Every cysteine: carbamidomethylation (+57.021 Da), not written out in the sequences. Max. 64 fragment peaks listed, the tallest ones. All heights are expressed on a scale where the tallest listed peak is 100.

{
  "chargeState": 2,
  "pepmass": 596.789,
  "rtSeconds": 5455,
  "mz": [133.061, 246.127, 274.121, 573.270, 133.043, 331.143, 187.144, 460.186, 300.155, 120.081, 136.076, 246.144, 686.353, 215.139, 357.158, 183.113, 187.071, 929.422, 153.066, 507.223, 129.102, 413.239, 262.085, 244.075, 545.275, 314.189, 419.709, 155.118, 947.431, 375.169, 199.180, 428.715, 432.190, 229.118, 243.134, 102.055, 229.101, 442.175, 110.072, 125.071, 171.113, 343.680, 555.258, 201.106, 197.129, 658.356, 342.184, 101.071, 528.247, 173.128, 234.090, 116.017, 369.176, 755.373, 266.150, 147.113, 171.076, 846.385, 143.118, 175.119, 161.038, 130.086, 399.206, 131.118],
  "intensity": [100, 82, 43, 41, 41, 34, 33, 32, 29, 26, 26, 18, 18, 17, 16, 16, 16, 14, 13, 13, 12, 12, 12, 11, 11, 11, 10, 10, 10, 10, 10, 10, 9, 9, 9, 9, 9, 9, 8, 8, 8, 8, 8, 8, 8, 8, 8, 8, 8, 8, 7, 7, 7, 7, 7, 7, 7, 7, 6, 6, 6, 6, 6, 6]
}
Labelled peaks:
133.061 y1
246.127 a2
274.121 b2
573.270 b5
133.043 a1
331.143 b3
187.144 int(TL-CO)
460.186 b4
300.155 int(LGE)
246.144 y2
686.353 b6
215.139 int(TL)
357.158 int(ICT-H2O)
187.071 int(GE)
929.422 b8-H2O
507.223 y4
413.239 int(LGEL)
262.085 int(CT)
244.075 int(CT-H2O)
545.275 a5
947.431 b8
375.169 int(ICT)
432.190 a4
229.118 y2-NH3
243.134 int(EL)
102.055 imm E
442.175 b4-H2O
171.113 int(LG)
555.258 b5-H2O
197.129 int(TL-H2O)
658.356 a6
234.090 int(CT-CO)
846.385 b7
143.118 int(LG-CO)
Assignment: CLGELICTLN
Estimated confidence: 0.99
Theoretical neutral mass: 1191.5628 Da; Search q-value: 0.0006; Order taken from the database: C1-L2

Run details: The proteins had been digested by trypsin. Fragmentation: HCD; instrument: Q Exactive.